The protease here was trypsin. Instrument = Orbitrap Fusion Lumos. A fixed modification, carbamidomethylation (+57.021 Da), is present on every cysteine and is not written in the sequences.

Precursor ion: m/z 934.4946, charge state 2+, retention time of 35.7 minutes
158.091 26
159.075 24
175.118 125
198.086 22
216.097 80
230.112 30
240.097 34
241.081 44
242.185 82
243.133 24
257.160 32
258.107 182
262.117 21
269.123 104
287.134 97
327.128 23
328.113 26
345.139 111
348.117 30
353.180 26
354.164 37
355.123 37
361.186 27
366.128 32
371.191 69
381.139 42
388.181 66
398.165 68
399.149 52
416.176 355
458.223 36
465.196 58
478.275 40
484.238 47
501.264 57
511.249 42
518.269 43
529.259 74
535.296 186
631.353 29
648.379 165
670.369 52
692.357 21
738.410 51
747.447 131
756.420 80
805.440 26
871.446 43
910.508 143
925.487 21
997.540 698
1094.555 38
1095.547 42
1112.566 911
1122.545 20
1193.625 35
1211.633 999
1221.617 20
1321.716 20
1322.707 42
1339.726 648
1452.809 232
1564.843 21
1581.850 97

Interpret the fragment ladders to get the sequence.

Since the precursor at m/z 934.4946 has charge 2+, its neutral mass is 1866.975 Da.

y series, C-terminal residue first, counted from water plus a proton (19.018):
y1 175.118: +156.100 = R
y 478.275: +303.157 = a gap (could be F + R, in either order)
y 535.296: +57.021 = G
y 648.379: +113.083 = L/I
y 747.447: +99.068 = V
y 910.508: +163.061 = Y
y 997.540: +87.032 = S
y 1112.566: +115.026 = D
y 1211.633: +99.067 = V
y 1339.726: +128.093 = K
y 1452.809: +113.083 = L/I
y 1581.850: +129.041 = E
Spacing between the final y ion and MH+: 286.13 = an open gap

b ladder (N-terminus first), start = proton (1.007):
b2 159.075: +158.068 = a gap (could be A + S, or G + T, in either order)
b3 287.134: +128.059 = Q
b4 416.176: +129.042 = E
b5 529.259: +113.083 = L/I
b7 756.420: +227.161 = a gap (could be K + V, in either order)
b8 871.446: +115.026 = D

Sequence with mass gaps: <158.068>QELKVDSYVLG<303.157>R. Each L may be isoleucine.

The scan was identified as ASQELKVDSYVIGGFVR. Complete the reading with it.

Gap 158.068 -> AS (158.069)
Gap 303.157 -> GFV (303.158)
Calculated mass 1866.984 Da; observed 1866.975 Da.

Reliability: confident, 99%
Ion assignments:
ion	m/z
y1	175.118
y4	478.275
y5	535.296
y6	648.379
y7	747.447
y8	910.508
y9	997.540
y10	1112.566
y11	1211.633
y12	1339.726
y12²⁺	670.369
y13	1452.809
y14	1581.850
b2	159.075
b3	287.134
b4	416.176
b5	529.259
b7	756.420
b8	871.446
y1-NH3	158.091
y2-NH3	257.160
y5-NH3	518.269
y6-NH3	631.353
y10-H2O	1094.555
y10-NH3	1095.547
y11-H2O	1193.625
y12-H2O	1321.716
y12-NH3	1322.707
b3-H2O	269.123
b4-H2O	398.165
b4-NH3	399.149
b5-H2O	511.249
b7-H2O	738.410
a4	388.181
a5	501.264
prec-H2O²⁺	925.487
int(SQ-H2O)	198.086
int(SQ)	216.097
int(QE-CO)	230.112
int(QE-H2O)	240.097
int(LK)	242.185
int(EL)	243.133
int(QE)	258.107
int(GGF)	262.117
int(SQE-H2O)	327.128
int(SQE)	345.139
int(DSY-H2O)	348.117
int(QEL-H2O)	353.180
int(GGFV)	361.186
int(DSY)	366.128
int(QEL)	371.191
int(SQEL)	458.223
int(VDSY)	465.196